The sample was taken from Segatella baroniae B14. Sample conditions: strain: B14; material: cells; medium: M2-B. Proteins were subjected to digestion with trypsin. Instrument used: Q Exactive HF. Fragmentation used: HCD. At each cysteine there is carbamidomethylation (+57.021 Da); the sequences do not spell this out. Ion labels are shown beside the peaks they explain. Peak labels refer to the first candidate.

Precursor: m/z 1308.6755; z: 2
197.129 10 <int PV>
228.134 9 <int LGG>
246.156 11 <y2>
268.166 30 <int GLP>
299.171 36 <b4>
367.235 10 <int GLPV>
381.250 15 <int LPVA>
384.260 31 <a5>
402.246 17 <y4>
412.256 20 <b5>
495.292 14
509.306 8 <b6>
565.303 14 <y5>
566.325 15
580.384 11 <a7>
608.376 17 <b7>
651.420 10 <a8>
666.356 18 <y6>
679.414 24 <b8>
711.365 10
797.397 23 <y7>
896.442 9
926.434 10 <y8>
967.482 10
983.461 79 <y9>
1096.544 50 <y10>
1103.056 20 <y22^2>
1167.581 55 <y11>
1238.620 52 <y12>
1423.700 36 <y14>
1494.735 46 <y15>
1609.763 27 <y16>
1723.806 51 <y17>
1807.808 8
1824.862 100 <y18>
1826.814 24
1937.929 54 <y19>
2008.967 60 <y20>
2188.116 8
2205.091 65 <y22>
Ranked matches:
* ALGGLPVALTNDANAAALGEMTYGVAR (confident, 99%)
Formula: C113H186N32O37S
Calculated monoisotopic mass: 2615.3377 Da
Error: -0.5 ppm
Matched intensity: 91%
Bonds covered: 20 of 26
Source protein: Glucokinase (glcK, D8DZL8)
Protein positions: 109-135
Protein's organism: Segatella baroniae
Neutral mass: 2615.336 Da
Residues whose order the peaks leave open: A1-G4, N14-A15, G24-V25, A26-R27